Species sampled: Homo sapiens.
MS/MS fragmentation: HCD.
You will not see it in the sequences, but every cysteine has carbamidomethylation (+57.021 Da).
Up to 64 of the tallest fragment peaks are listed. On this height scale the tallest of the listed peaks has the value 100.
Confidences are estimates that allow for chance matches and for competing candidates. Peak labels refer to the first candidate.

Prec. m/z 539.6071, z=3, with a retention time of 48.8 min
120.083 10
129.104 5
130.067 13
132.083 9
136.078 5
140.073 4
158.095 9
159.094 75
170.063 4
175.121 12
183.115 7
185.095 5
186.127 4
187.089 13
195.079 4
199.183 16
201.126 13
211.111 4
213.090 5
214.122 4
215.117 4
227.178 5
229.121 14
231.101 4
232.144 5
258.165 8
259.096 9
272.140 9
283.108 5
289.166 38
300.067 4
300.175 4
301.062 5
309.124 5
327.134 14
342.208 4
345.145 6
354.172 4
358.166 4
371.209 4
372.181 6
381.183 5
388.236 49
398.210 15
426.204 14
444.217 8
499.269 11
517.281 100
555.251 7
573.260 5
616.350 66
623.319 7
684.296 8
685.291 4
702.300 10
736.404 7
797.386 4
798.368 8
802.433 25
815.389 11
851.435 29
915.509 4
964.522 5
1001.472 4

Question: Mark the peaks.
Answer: 175.12 is y(1) | 232.14 is y(2) | 289.17 is y(3) | 388.24 is y(4) | 517.28 is y(5) | 616.35 is y(6) | 802.43 is y(7) | 915.51 is y(8) | 231.10 is b(2) | 345.15 is b(3) | 444.22 is b(4) | 573.26 is b(5) | 702.30 is b(6) | 815.39 is b(7) | 1001.47 is b(8) | 158.10 is y(1)-NH3 | 215.12 is y(2)-NH3 | 272.14 is y(3)-NH3 | 371.21 is y(4)-NH3 | 499.27 is y(5)-H2O | 213.09 is b(2)-H2O | 327.13 is b(3)-H2O | 426.20 is b(4)-H2O | 555.25 is b(5)-H2O | 684.30 is b(6)-H2O | 797.39 is b(7)-H2O | 798.37 is b(7)-NH3 | 186.13 is internal-NV-CO | 201.13 is internal-VE-CO | 211.11 is internal-VE-H2O | 214.12 is internal-NV | 229.12 is internal-VE | 259.10 is internal-EE | 300.18 is internal-LW | 354.17 is internal-EEL-H2O | 358.17 is internal-VEE | 372.18 is internal-EEL | 159.09 is W immonium

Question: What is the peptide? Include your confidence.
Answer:
  ETNVEELWVEVGGR	99%

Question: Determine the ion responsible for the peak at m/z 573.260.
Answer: For m/z 573.260, the assignment is b(5): the first 5 residues (ETNVE), charge 1+.

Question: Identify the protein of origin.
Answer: Protein patched homolog 1 (PTCH1, Q13635), residues 122 to 135.

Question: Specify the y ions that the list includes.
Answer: y1, y2, y3, y4, y5, y6, y7 and y8.